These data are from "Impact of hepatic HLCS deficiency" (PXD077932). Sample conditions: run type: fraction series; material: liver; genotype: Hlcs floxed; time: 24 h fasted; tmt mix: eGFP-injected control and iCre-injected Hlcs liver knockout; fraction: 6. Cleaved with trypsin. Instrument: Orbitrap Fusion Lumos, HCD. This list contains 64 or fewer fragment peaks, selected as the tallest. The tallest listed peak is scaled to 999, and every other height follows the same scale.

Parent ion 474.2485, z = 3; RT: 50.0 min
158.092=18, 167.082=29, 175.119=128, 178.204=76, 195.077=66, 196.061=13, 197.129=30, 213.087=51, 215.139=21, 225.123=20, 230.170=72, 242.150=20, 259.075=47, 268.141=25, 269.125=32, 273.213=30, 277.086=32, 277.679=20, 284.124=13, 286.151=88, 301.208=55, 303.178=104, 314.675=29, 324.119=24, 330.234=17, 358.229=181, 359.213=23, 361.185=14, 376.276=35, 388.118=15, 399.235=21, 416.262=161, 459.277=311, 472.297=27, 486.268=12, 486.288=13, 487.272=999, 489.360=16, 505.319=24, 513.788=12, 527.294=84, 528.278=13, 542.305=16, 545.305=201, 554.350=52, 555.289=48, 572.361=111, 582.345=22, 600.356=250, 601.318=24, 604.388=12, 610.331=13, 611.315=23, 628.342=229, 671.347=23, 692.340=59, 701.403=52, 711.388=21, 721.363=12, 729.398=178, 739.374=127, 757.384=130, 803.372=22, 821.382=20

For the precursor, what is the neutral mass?
Mass (neutral) 1419.724 Da, computed as (m/z − 1.00728) × 3.

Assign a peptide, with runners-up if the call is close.
[TMT6plex]-AGEIEM[Oxidation]ELQR
Estimated probability: 0.99

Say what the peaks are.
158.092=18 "y1-NH3", 167.082=29 "unknown", 175.119=128 "y1", 178.204=76 "unknown", 195.077=66 "unknown", 196.061=13 "unknown", 197.129=30 "unknown", 213.087=51 "unknown", 215.139=21 "unknown", 225.123=20 "unknown", 230.170=72 "tag ion", 242.150=20 "internal LQ", 259.075=47 "internal EM[Oxidation]-H2O", 268.141=25 "unknown", 269.125=32 "unknown", 273.213=30 "a1", 277.086=32 "internal EM[Oxidation]", 277.679=20 "unknown", 284.124=13 "unknown", 286.151=88 "y2-NH3", 301.208=55 "b1", 303.178=104 "y2", 314.675=29 "unknown", 324.119=24 "unknown", 330.234=17 "a2", 358.229=181 "b2", 359.213=23 "unknown", 361.185=14 "unknown", 376.276=35 "unknown", 388.118=15 "unknown", 399.235=21 "y3-NH3", 416.262=161 "y3", 459.277=311 "a3", 472.297=27 "unknown", 486.268=12 "unknown", 486.288=13 "unknown", 487.272=999 "b3", 489.360=16 "unknown", 505.319=24 "unknown", 513.788=12 "unknown", 527.294=84 "y4-H2O", 528.278=13 "y4-NH3", 542.305=16 "unknown", 545.305=201 "y4", 554.350=52 "unknown", 555.289=48 "unknown", 572.361=111 "a4", 582.345=22 "b4-H2O", 600.356=250 "b4", 601.318=24 "unknown", 604.388=12 "unknown", 610.331=13 "unknown", 611.315=23 "unknown", 628.342=229 "y5-CH4SO", 671.347=23 "unknown", 692.340=59 "y5", 701.403=52 "a5", 711.388=21 "b5-H2O", 721.363=12 "unknown", 729.398=178 "b5", 739.374=127 "unknown", 757.384=130 "y6-CH4SO", 803.372=22 "y6-H2O", 821.382=20 "y6"

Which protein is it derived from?
Alanine aminotransferase 2 (Gpt2, Q8BGT5), residues 72 to 81.

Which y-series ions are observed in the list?
y1, y2, y3, y4, y5 and y6.